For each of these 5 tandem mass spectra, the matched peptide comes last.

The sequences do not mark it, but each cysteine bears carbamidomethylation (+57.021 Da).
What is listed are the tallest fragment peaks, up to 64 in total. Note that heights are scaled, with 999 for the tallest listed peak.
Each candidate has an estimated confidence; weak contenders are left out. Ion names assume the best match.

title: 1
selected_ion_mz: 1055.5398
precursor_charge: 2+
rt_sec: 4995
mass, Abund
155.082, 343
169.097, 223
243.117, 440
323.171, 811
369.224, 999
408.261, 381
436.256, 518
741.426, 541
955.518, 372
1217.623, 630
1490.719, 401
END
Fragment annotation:
369.224: y3 +PPR
741.426: y7
955.518: y9 +VD
1217.623: y11 +FD
1490.719: y13 +CL
155.082: internal PG
169.097: internal AP
323.171: internal APGP
436.256: internal PGPAL
Best match: [+42.0106]-AAPGPALCLFDVDGTLTPPR - fairly high, 90%
Theoretical neutral mass: 2109.0565 Da | Organism: Equus caballus

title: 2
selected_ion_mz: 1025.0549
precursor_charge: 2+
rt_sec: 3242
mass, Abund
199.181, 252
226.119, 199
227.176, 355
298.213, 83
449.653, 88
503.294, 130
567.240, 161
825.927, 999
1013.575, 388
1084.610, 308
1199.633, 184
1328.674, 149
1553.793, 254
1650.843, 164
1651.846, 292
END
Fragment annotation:
503.294: y4
1013.575: y9
1084.610: y10 +A
1199.633: y11 +D
1328.674: y12 +E
1553.793: y14 +PQ
1650.843: y15 +P
825.927: y15^2+
227.176: b2 +IL
298.213: b3 +A
199.181: a2
226.119: internal PQ
567.240: internal PPQED
1651.846: y15 13C
Best match: ILATPPQEDAPSVNITNIR - high, 99%
Theoretical neutral mass: 2048.0902 Da | Organism: Equus caballus

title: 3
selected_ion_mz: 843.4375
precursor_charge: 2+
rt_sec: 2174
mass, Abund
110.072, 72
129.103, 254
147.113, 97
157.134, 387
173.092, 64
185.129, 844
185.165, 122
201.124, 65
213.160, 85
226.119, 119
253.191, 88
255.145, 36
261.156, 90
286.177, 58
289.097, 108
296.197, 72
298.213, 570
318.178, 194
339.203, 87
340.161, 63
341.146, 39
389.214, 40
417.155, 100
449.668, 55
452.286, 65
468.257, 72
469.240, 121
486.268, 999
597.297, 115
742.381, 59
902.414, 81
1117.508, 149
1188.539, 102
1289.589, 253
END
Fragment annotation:
147.113: y1 +K
261.156: y2 +N
318.178: y3 +G
389.214: y4 +A
486.268: y5 +P
742.381: y7 +QQ
902.414: y8 +C
1117.508: y10 +SQ
1188.539: y11 +A
1289.589: y12 +T
185.129: b2 +AL
298.213: b3 +L
129.103: y1-H2O
469.240: y5-NH3
597.297: y6-NH3
157.134: a2
173.092: internal TA
185.165: internal LV-CO
201.124: internal VT
213.160: internal LV
226.119: internal QP
289.097: internal QC
340.161: internal PAGN
417.155: internal QCQ
Best match: ALLVTASQCQQPAGNK - high, 99%
Theoretical neutral mass: 1684.8567 Da

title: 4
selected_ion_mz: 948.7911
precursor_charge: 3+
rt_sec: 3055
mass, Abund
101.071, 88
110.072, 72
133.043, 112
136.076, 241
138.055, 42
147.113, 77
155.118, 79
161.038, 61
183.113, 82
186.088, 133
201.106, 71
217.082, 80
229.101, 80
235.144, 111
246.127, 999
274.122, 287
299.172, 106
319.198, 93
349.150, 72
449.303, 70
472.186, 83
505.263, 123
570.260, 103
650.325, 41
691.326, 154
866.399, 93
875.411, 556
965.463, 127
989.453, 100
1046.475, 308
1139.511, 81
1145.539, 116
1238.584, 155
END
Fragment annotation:
147.113: y1 +K
319.198: y3 +AT
505.263: y5 +GE
691.326: y7 +GE
875.411: y9 +PS
989.453: y10 +N
1046.475: y11 +G
1145.539: y12 +V
274.122: b2 +CI
1139.511: b10
570.260: b10^2+
1238.584: b11 +V
472.186: b4-H2O
133.043: a1
246.127: a2
186.088: internal GQ
217.082: internal SE
299.172: internal VQA
349.150: internal GQY
101.071: Q immonium
110.072: H immonium
136.076: Y immonium
Best match: CISEVQADHVVLGQYVGNPSGEGEATK - fairly high, 90%
Theoretical neutral mass: 2843.3396 Da | Organism: Equus caballus

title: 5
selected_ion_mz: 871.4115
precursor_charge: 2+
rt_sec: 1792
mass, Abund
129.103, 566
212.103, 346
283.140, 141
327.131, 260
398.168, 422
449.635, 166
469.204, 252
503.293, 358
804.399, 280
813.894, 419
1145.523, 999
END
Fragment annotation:
503.293: y4
804.399: y6 +WD
1145.523: y9 +PED
813.894: y14^2+
327.131: b3 +DPN
398.168: b4 +A
469.204: b5 +A
129.103: y1-H2O
212.103: internal PN
283.140: internal PNA
Best match: DPNAAKPEDWDERAK - high, 99%
Theoretical neutral mass: 1740.8067 Da

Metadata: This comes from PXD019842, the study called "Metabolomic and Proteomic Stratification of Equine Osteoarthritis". The analysed material came from Equus caballus. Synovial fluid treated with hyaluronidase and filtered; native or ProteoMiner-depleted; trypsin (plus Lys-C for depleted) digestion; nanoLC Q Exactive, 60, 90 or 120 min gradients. Proteins were digested with trypsin. The experiment used Q Exactive as its mass spectrometer.